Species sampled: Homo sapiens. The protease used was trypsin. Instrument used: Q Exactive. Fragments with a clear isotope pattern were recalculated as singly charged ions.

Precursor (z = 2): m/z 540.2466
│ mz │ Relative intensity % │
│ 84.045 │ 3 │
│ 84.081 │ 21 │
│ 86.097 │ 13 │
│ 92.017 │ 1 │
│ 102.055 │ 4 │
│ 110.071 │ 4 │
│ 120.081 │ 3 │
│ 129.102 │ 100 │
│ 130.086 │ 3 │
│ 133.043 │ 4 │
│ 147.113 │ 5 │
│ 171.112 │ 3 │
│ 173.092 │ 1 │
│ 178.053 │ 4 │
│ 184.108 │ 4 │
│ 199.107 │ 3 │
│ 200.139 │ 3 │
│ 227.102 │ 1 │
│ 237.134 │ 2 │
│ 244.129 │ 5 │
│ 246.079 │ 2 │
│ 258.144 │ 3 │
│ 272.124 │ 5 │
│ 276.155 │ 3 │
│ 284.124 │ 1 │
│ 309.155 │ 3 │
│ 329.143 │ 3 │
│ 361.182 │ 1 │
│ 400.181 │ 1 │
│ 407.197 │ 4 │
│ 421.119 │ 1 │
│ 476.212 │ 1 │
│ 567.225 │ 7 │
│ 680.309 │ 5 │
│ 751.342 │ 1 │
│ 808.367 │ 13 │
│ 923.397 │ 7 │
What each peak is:
147.113: y1
276.155: y2
407.197: y3
567.225: y4
680.309: y5
751.342: y6
808.367: y7
923.397: y8
272.124: b2
329.143: b3
400.181: b4
130.086: y1-NH3
258.144: y2-H2O
129.102: a1
244.129: a2
421.119: int C[Carbamidomethyl]ME
84.045: imm. E-H2O
84.081: imm. K-NH3
86.097: imm. L/I
102.055: imm. E
133.043: imm. C(cam)
Candidate sequences:
  [Carbamidomethyl]-VDGALC[Carbamidomethyl]MEK, probable
Modified residues: carbamidomethylation on the N-terminus and carbamidomethylation on C6
Molecular formula: C43H74N12O16S2
Intensity explained: 85%
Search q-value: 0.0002
Protein's organism: Homo sapiens
Stretches of unproven order: none